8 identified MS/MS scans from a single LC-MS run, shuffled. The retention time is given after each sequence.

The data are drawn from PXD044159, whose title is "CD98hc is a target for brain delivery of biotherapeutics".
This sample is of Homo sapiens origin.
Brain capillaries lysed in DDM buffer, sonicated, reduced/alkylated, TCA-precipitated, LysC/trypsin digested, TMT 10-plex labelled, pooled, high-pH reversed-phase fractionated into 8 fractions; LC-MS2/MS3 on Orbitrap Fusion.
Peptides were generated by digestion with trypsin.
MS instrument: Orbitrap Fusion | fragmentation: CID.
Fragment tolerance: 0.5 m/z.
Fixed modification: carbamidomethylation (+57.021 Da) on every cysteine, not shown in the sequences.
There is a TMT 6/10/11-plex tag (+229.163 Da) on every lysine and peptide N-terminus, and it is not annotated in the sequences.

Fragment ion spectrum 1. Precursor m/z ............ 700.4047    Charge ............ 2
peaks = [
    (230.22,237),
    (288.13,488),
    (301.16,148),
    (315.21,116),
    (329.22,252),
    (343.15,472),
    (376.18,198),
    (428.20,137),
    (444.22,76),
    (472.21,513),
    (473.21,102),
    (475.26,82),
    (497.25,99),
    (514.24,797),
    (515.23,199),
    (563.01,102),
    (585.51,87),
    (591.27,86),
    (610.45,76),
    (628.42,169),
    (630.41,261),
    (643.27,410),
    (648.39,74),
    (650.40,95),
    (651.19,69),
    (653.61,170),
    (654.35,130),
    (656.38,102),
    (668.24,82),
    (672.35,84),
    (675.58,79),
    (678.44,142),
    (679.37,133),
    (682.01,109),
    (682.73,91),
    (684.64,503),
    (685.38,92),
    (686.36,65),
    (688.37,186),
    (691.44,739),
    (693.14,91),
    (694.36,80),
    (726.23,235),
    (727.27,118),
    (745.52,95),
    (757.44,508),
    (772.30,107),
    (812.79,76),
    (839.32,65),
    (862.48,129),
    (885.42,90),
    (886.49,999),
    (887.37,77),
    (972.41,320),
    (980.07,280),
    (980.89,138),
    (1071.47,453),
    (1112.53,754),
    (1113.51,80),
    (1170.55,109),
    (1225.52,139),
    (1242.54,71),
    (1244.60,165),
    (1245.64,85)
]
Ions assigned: 288.13 y2, 301.16 a1, 329.22 b1, 428.20 b2, 497.25 b3-H2O or y4-NH3, 514.24 y4, 515.23 b3, 610.45 b4-H2O, 628.42 b4, 643.27 y5, 691.44 precursor-H2O^2, 757.44 b5, 772.30 y6, 885.42 y7, 886.49 b6, 887.37 b6 M+1, 972.41 y8, 1071.47 y9, 1112.53 b8, 1113.51 b8 M+1, 1225.52 b9
Best candidate: VVSLEEPELR (confidence 99%)
Retention time: 104.3 min

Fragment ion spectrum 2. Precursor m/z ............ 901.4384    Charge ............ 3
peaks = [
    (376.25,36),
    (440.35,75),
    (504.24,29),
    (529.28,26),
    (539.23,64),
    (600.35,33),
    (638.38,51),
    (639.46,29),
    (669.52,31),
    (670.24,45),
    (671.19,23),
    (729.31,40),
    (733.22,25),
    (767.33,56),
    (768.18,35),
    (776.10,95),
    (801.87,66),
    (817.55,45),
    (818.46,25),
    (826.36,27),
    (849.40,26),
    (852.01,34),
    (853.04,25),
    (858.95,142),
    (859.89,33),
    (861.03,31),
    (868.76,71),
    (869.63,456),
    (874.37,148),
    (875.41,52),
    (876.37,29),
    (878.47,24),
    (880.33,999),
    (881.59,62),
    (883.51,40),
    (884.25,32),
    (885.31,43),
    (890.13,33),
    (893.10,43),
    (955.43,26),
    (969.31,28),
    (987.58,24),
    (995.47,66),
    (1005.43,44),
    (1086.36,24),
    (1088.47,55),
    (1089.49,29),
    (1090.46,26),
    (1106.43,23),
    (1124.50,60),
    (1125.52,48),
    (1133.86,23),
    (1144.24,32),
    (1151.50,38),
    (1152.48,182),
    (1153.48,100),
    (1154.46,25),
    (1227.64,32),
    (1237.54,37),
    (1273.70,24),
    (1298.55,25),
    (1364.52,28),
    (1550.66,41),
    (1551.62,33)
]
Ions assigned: 529.28 b2, 539.23 y4, 600.35 b3, 638.38 y5, 729.31 b4, 733.22 b10^2, 767.33 y6, 768.18 y6 M+1, 776.10 y13^2, 849.40 y14^2, 880.33 y7, 995.47 y8, 1005.43 b6, 1124.50 y9, 1125.52 y9 M+1, 1152.48 b7, 1153.48 b7 M+1, 1237.54 y10, 1364.52 b9, 1550.66 y13, 1551.62 y13 M+1
Best candidate: WLAEM(ox)EM(ox)PDTLEDLEVVQHR (confidence 99%)
Retention time: 141.6 min

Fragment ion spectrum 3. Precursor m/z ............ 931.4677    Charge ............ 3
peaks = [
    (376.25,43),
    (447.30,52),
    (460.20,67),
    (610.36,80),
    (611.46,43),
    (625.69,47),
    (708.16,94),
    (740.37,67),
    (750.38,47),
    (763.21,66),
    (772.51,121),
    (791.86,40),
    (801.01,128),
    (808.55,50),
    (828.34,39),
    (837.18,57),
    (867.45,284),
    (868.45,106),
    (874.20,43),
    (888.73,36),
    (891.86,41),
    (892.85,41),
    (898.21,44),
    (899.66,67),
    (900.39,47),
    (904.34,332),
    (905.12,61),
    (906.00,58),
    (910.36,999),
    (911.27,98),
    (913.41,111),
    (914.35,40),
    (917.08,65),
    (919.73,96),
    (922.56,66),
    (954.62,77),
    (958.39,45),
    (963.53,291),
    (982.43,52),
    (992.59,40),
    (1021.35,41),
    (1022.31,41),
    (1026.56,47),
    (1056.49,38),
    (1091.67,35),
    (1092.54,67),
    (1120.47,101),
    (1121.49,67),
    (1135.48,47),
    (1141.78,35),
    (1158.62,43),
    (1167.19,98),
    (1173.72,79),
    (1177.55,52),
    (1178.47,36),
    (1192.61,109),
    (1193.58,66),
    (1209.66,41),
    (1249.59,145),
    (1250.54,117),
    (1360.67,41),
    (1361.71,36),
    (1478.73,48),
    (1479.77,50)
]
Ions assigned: 376.25 y1, 447.30 y2, 460.20 b2, 610.36 y3, 611.46 y3 M+1, 708.16 b11^2, 772.51 b12^2, 791.86 b13-H2O^2, 801.01 b13^2, 808.55 y13^2, 867.45 y6, 868.45 y6 M+1, 904.34 b6-H2O, 963.53 b16^2, 982.43 y7, 1021.35 b7, 1120.47 b8, 1121.49 b8 M+1, 1167.19 y20^2, 1173.72 b20^2, 1177.55 b9, 1178.47 b9 M+1, 1192.61 y9, 1193.58 y9 M+1, 1249.59 y10, 1250.54 y10 M+1, 1360.67 y11-NH3, 1361.71 y11-NH3 M+1, 1478.73 y12, 1479.77 y12 M+1
Best candidate: DDGM(ox)EEVVGHTQGPLDGSLYAK (confidence 99%)
Retention time: 98.5 min

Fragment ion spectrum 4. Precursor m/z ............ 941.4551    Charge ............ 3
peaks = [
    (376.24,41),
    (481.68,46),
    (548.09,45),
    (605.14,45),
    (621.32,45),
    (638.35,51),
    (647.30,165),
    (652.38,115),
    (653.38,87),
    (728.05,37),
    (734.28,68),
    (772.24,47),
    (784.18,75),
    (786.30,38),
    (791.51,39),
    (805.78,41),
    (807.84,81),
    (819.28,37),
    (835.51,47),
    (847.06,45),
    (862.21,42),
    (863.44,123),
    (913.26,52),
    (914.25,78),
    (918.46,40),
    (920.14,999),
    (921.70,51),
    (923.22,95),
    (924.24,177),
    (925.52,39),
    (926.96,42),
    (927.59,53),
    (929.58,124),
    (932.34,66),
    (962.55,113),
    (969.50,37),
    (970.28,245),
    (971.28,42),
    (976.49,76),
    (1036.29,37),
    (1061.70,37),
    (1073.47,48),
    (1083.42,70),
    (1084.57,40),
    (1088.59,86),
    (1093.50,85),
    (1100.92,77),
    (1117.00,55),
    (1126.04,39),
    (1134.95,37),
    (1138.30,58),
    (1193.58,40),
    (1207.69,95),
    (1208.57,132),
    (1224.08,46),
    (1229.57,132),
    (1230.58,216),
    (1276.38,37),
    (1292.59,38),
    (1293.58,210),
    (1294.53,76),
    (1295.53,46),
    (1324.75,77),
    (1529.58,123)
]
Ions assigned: 548.09 y4, 621.32 b3, 647.30 y5 or y11^2, 734.28 b4, 784.18 y6, 807.84 y14^2, 863.44 b5, 913.26 y7, 926.96 b14^2, 962.55 b6, 970.28 y8, 971.28 y8 M+1, 1083.42 y9, 1084.57 y9 M+1, 1088.59 b17^2, 1093.50 b7, 1138.30 b18^2, 1208.57 b8, 1230.58 y21-H2O^2, 1293.58 y11, 1294.53 y11 M+1, 1324.75 b21^2, 1529.58 b11
Best candidate: DYIIEVMDSSM(ox)PLIGEHVEEDR (confidence 99%)
Retention time: 169.7 min

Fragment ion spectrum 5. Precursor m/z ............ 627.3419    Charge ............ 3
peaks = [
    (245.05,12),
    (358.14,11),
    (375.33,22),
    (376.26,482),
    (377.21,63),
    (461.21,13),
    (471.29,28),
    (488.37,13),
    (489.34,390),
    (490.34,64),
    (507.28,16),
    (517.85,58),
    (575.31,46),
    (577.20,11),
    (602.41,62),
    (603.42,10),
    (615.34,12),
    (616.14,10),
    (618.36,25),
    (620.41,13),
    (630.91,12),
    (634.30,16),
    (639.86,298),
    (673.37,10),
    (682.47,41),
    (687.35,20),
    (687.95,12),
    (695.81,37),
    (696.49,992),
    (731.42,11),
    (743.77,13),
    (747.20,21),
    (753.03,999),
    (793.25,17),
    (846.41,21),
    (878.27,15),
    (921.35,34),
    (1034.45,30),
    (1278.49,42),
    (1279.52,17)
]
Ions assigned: 376.26 y1, 377.21 y1 M+1, 489.34 y2, 490.34 y2 M+1, 517.85 b7^2, 575.31 b8^2, 577.20 b3, 602.41 y3, 603.42 y3 M+1, 639.86 b9^2, 687.35 b10-H2O^2, 696.49 b10^2, 731.42 y4, 753.03 b11^2, 846.41 y5, 921.35 b6, 1034.45 b7, 1278.49 b9, 1279.52 b9 M+1
Best candidate: DMTSEQLDEILK (confidence 99%)
Retention time: 138.8 min

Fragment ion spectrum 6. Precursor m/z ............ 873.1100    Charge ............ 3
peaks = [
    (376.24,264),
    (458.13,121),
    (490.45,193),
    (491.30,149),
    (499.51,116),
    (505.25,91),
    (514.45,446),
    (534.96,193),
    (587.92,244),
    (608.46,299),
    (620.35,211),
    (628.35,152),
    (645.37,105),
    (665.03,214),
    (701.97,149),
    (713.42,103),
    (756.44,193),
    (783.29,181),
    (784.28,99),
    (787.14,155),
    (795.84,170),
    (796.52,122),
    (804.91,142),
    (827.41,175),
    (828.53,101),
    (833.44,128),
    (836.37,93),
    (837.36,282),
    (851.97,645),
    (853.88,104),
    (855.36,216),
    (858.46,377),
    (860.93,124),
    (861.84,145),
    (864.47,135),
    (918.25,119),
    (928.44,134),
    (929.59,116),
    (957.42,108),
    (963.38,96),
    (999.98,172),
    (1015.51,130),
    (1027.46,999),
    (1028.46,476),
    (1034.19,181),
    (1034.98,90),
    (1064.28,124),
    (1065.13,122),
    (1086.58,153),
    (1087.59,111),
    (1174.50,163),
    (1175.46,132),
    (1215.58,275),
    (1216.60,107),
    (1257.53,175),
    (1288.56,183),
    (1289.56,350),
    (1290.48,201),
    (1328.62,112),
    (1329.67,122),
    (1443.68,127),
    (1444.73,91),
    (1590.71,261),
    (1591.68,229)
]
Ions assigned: 376.24 y1, 491.30 y2, 514.45 y6^2, 534.96 b10-H2O^2, 587.92 y7^2, 608.46 b11^2, 620.35 y3, 628.35 b4, 645.37 y8^2, 665.03 b12^2, 701.97 y9^2, 713.42 b13-H2O^2, 756.44 b6, 783.29 y4, 784.28 y4 M+1, 795.84 b14^2, 827.41 b7, 828.53 b7 M+1, 918.25 b16^2, 928.44 b8, 999.98 b17^2, 1015.51 b9, 1027.46 y6, 1028.46 y6 M+1, 1086.58 b10, 1087.59 b10 M+1, 1174.50 y7, 1175.46 y7 M+1, 1215.58 b11, 1216.60 b11 M+1, 1289.56 y8, 1290.48 y8 M+1, 1328.62 b12, 1443.68 b13, 1444.73 b13 M+1, 1590.71 b14, 1591.68 b14 M+1
Best candidate: IEGVGAATSAELDM(ox)PFYEDK (confidence 99%)
Retention time: 144.3 min

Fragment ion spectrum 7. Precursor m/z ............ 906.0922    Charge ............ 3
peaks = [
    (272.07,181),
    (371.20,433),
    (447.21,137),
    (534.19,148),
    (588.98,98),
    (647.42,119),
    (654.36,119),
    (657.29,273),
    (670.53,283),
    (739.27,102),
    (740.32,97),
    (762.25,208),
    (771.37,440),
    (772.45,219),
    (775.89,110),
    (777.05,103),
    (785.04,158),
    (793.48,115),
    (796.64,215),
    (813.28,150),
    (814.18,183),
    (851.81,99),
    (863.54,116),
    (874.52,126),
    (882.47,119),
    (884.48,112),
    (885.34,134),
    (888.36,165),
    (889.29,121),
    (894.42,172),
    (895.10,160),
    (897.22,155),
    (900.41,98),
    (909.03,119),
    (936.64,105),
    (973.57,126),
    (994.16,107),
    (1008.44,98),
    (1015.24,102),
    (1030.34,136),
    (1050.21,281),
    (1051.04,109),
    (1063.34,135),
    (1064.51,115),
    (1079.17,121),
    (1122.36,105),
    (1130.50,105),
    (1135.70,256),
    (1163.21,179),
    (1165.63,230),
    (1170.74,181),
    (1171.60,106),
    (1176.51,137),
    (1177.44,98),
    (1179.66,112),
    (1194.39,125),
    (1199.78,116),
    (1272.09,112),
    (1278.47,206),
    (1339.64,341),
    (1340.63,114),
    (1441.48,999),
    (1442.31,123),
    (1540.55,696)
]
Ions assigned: 447.21 y4, 657.29 y6, 771.37 y7, 772.45 y7 M+1, 785.04 b11-H2O^2, 882.47 y8-H2O, 885.34 y15^2, 900.41 y8, 909.03 b13^2, 973.57 b14^2, 1030.34 b15^2, 1063.34 b7, 1079.17 b16^2, 1130.50 y10, 1135.70 b17^2, 1176.51 b8, 1177.44 b8 M+1, 1194.39 y20^2, 1339.64 b9, 1340.63 b9 M+1, 1540.55 y13
Best candidate: VLM(ox)EDDDLYSCMVENPISQGR (confidence 90%)
Retention time: 147.5 min

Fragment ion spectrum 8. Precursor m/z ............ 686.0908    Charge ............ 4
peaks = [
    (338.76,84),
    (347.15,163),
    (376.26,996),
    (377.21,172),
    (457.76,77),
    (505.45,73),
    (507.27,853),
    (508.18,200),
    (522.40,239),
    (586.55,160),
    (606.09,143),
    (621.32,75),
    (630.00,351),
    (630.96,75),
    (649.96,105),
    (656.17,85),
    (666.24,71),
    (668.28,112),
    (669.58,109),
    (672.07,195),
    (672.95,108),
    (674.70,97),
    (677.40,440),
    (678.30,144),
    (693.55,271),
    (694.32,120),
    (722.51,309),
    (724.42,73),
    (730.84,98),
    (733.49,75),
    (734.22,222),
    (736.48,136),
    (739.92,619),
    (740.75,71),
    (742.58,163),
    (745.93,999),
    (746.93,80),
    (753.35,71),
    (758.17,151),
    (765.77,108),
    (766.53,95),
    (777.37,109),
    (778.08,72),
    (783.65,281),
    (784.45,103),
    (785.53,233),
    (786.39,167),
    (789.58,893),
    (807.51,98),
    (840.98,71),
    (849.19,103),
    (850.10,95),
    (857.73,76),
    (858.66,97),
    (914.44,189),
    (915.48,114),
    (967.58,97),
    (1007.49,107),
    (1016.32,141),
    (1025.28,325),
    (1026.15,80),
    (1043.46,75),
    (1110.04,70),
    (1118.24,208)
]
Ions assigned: 347.15 y3^2, 376.26 y1, 377.21 y1 M+1, 457.76 b6^2, 505.45 y6^2, 507.27 y2, 508.18 y2 M+1, 630.00 b9^2, 649.96 y9^2, 722.51 b11^2, 733.49 y11-H2O^2, 742.58 y11^2, 765.77 b12^2, 785.53 b5, 807.51 b13-H2O^2, 840.98 y13-H2O^2, 914.44 b6 or y14^2, 967.58 b16^2, 1025.28 b17^2, 1118.24 b18^2
Best candidate: IAELEEEQSQGSTTNSDWMK (confidence 99%)
Retention time: 124.1 min